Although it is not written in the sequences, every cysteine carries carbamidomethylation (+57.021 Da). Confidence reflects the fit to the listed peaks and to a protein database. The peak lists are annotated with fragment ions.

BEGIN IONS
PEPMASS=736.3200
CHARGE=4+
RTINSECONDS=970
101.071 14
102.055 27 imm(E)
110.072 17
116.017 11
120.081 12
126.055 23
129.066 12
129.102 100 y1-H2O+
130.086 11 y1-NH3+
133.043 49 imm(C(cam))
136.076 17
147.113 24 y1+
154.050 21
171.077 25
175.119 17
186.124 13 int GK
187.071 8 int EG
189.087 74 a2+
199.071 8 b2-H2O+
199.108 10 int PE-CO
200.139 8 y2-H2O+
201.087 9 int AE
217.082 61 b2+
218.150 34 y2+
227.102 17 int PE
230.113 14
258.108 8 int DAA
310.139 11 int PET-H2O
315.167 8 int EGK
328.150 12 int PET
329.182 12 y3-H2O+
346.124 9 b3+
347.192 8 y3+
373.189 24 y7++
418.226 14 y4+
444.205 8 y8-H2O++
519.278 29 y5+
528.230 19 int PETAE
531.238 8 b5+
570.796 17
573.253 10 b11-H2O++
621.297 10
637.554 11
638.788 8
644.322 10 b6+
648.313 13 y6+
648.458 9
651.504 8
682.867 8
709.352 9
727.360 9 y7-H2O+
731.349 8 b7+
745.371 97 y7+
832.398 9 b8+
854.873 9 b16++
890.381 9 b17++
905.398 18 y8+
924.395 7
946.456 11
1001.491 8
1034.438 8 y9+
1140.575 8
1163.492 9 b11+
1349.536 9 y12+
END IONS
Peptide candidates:
#1 SEEGKLSTSQ[+0.9840]DAACKDAEECPETAEAK (confidence 70%)
#2 SEEGKLSTSQDAACKDAEECPETAEAK picked at isotope +1 (confidence 30%)
The 1 Da shift has two readings: isotope or deamidation.
Species: Homo sapiens
Neutral mass: 2941.251 Da

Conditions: Sampled organism(s): Homo sapiens. Experimental condition: strain: ZR-75-1; material: cultured breast cancer cells; health: breast carcinoma cell line; method: label-free LC-MS/MS, Q Exactive. Protein digestion was performed with trypsin. The experiment used HCD for fragmentation.